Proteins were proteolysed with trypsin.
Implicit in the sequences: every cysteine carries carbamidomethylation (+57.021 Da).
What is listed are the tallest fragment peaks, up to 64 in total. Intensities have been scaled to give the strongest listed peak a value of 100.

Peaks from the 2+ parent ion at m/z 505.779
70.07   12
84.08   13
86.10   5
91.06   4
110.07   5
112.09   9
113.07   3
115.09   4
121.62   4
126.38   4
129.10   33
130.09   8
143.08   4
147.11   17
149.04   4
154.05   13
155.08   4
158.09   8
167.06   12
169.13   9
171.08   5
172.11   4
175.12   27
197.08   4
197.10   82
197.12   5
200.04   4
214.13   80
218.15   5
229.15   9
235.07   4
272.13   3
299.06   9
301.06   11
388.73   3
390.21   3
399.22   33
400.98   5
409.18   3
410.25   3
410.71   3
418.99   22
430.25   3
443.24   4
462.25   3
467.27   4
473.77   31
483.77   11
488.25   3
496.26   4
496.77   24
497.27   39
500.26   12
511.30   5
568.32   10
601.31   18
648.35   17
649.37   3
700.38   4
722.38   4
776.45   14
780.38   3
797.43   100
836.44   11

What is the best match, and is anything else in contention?
1. GRPVTGPGNR [99%]

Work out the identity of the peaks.
70.07 imm. P; 112.09 imm. R-NH3; 155.08 int(GP); 158.09 y1-NH3; 175.12 y1; 197.10 b2-NH3; 214.13 b2; 272.13 y2-NH3; 390.21 y8-H2O^2; 399.22 y8^2; 410.25 b4; 443.24 y4; 496.77 p-H2O^2; 497.27 p-NH3^2; 500.26 y5; 511.30 b5; 568.32 b6; 601.31 y6; 700.38 y7; 797.43 y8; 836.44 b9

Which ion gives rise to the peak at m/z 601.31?
m/z 601.31 is labelled y6, which refers to the last 6 residues (TGPGNR), charge 1+.